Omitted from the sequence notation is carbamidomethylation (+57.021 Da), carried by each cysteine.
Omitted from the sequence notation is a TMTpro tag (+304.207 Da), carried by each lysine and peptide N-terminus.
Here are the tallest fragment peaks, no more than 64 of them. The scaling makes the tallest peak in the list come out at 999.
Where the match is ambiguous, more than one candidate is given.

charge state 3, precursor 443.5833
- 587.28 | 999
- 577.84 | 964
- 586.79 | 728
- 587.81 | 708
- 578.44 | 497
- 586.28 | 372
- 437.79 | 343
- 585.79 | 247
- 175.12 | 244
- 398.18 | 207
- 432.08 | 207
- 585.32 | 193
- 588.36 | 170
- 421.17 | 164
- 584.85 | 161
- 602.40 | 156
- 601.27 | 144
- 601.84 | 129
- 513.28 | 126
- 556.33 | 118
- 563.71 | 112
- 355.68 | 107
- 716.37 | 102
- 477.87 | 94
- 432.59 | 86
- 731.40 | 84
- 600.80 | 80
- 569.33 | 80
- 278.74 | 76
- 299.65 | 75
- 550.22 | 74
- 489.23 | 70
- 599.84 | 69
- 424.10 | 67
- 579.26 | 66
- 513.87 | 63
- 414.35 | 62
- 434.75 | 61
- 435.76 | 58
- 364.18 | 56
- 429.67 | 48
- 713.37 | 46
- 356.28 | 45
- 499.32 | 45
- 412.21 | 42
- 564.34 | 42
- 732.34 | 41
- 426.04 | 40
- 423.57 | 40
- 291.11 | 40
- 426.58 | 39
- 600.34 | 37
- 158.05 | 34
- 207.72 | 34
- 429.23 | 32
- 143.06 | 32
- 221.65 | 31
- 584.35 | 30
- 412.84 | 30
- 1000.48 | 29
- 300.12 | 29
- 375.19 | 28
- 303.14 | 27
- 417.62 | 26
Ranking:
1) HREINAER - 0.99
Mods: only the fixed ones
Formula: C49[13C]7H94N18[15N]2O17
Theoretical neutral mass: 1327.7281 Da
Precursor mass error: -0.0 ppm
Share of listed intensity explained: 28%
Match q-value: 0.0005
Taxon: Streptomyces formicae
Assigned peaks:
- 587.28 | 999 "?"
- 577.84 | 964 "b7++"
- 586.79 | 728 "?"
- 587.81 | 708 "?"
- 578.44 | 497 "?"
- 586.28 | 372 "?"
- 437.79 | 343 "precursor-H2O+++"
- 585.79 | 247 "?"
- 175.12 | 244 "y1"
- 398.18 | 207 "?"
- 432.08 | 207 "?"
- 585.32 | 193 "y5-NH3"
- 588.36 | 170 "?"
- 421.17 | 164 "b4++"
- 584.85 | 161 "?"
- 602.40 | 156 "y5"
- 601.27 | 144 "?"
- 601.84 | 129 "?"
- 513.28 | 126 "b6++"
- 556.33 | 118 "?"
- 563.71 | 112 "?"
- 355.68 | 107 "?"
- 716.37 | 102 "?"
- 477.87 | 94 "b5++"
- 432.59 | 86 "?"
- 731.40 | 84 "y6"
- 600.80 | 80 "?"
- 569.33 | 80 "?"
- 278.74 | 76 "?"
- 299.65 | 75 "?"
- 550.22 | 74 "?"
- 489.23 | 70 "y4"
- 599.84 | 69 "?"
- 424.10 | 67 "?"
- 579.26 | 66 "?"
- 513.87 | 63 "?"
- 414.35 | 62 "a1"
- 434.75 | 61 "?"
- 435.76 | 58 "?"
- 364.18 | 56 "?"
- 429.67 | 48 "?"
- 713.37 | 46 "?"
- 356.28 | 45 "?"
- 499.32 | 45 "?"
- 412.21 | 42 "?"
- 564.34 | 42 "?"
- 732.34 | 41 "y6 13C"
- 426.04 | 40 "?"
- 423.57 | 40 "?"
- 291.11 | 40 "?"
- 426.58 | 39 "?"
- 600.34 | 37 "?"
- 158.05 | 34 "y1-NH3"
- 207.72 | 34 "?"
- 429.23 | 32 "?"
- 143.06 | 32 "?"
- 221.65 | 31 "b1++"
- 584.35 | 30 "?"
- 412.84 | 30 "?"
- 1000.48 | 29 "?"
- 300.12 | 29 "?"
- 375.19 | 28 "y3"
- 303.14 | 27 "?"
- 417.62 | 26 "?"

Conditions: The analysed material came from Streptomyces formicae. The sample: material: whole-cell biomass; medium: SFM agar; time: 5 days growth. The proteins underwent trypsin digestion. Fragmentation was carried out by CID, with Orbitrap Eclipse as the instrument. Low-resolution MS/MS; allow 0.5 m/z on fragment masses.